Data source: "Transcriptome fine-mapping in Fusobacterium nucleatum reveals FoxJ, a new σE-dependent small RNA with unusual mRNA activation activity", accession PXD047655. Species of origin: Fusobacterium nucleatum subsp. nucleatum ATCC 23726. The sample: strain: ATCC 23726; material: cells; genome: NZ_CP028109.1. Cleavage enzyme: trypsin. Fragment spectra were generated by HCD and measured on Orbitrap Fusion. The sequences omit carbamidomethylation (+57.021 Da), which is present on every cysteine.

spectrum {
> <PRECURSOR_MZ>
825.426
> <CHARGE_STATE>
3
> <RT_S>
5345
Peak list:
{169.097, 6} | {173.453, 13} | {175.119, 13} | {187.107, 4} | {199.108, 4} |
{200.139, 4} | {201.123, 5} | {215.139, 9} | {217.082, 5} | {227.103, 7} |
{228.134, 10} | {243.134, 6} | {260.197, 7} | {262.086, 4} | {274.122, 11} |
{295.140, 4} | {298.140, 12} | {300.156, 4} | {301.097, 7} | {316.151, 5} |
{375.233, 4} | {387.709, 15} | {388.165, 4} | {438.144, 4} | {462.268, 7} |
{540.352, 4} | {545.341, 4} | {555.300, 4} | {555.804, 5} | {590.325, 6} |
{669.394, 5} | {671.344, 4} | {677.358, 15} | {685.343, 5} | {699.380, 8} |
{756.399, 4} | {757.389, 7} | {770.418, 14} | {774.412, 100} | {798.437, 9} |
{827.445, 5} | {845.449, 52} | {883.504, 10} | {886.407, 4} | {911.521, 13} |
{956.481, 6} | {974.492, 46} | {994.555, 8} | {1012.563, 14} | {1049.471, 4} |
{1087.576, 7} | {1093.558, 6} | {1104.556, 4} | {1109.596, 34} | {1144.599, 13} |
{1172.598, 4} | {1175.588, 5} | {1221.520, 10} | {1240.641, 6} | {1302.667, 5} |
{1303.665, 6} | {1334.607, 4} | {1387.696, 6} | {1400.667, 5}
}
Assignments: y1 175.119; y3 375.233; y4 462.268; y5 590.325; y6 677.358; y7 774.412; y7++ 387.709; y8 845.449; y9 974.492; y10 1087.576; y11 1144.599; y13 1302.667; b5 540.352; b6 669.394; b7 798.437; b8 911.521; b9 1012.563; b10 1172.598; b13 1387.696; y7-H2O 756.399; y7-NH3 757.389; y8-H2O 827.445; y9-H2O 956.481; b9-H2O 994.555; b13-H2O++ 685.343; internal AP 169.097; internal NL-CO 200.139; internal SL 201.123; internal LT 215.139; internal NL 228.134; internal LE 243.134; internal TC 262.086; internal EAP 298.140; internal GLE 300.156; y13 13C 1303.665
Proposed peptide: KLANLEELTCGTGLEAPSQSSLR
Chance of being right: 99%
Modified residues: only the fixed ones | Formula: C103H176N30O38S | Monoisotopic mass: 2473.2483 Da | Matched intensity: 68% | Residues the ladder does not order: K1-L5, G11-T12, S21-L22